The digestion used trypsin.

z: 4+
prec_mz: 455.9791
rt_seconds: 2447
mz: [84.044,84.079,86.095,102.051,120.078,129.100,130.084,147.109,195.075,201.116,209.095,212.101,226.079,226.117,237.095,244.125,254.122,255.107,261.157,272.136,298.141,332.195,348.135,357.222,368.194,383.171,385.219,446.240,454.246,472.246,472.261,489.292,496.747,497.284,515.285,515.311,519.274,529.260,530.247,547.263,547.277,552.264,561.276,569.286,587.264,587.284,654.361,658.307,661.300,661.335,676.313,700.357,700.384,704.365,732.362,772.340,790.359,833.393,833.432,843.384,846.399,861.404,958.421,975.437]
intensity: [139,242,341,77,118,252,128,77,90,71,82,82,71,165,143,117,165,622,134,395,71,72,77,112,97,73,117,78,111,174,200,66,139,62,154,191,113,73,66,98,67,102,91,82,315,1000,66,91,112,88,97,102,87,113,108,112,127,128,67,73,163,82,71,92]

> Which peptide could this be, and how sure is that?
DRLSDLENRFENANK
Estimated probability: 0.99

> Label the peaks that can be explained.
  84.044 immonium E-H2O
  84.079 immonium K-NH3
  86.095 immonium L/I
  120.078 immonium F
  129.100 y1-H2O
  130.084 y1-NH3
  147.109 y1
  244.125 y2-NH3
  254.122 b2-H2O
  255.107 b2-NH3
  261.157 y2
  272.136 b2
  332.195 y3
  357.222 a3
  368.194 b3-NH3
  385.219 b3
  446.240 y4
  454.246 b4-H2O
  472.246 b4
  496.747 y8^2+
  547.263 internal ENRF
  552.264 y9-H2O^2+
  561.276 y9^2+
  569.286 y14^3+
  587.284 b5
  700.357 b6
  772.340 b13-NH3^2+
  861.404 y7-NH3
  975.437 y8-NH3

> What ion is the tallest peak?
The peak at m/z 587.284 is the ion b5, which here means the first 5 residues (DRLSD), charge 1+.

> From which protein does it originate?
PZ8b (BB406_05535, A0AAE5P049, Helicobacter pylori), residues 9 to 23 (shared; other genes: 18).